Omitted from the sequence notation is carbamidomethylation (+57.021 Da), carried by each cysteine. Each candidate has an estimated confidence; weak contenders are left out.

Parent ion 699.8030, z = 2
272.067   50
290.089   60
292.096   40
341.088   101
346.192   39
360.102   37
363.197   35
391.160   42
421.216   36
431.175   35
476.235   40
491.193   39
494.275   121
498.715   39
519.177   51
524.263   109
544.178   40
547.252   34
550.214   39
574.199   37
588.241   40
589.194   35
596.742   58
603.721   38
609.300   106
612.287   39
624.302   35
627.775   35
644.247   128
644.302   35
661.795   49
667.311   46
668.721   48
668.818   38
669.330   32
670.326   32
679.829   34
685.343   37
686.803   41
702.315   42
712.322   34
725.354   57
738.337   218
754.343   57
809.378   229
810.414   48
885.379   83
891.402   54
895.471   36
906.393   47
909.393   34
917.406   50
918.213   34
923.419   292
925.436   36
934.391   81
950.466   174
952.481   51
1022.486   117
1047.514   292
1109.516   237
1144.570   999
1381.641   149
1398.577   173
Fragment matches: y8 at 923.419; y10 at 1109.516; y7 at 809.378; y6 at 738.337; y4 at 494.275; y9 at 1022.486; y5 at 609.300; b2-18 at 272.067; y8-17 at 906.393
Best hit: ECSVNAEDGYVR (very strong, 99%)
Modified residues: only the fixed ones | Elemental formula: C56H87N17O23S | Calculated mass: 1397.5881 Da | Precursor error: +2.4 ppm | Explained intensity: 26% | Bonds covered: 7 of 11 | Neutral mass: 1397.591 Da | Stretches of unproven order: E1-C2, G9-R12

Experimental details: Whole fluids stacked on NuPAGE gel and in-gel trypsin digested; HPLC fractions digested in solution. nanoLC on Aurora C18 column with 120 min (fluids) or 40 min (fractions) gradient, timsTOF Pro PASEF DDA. The peptides come from proteins digested with trypsin. The mass spectrometer was timsTOF Pro.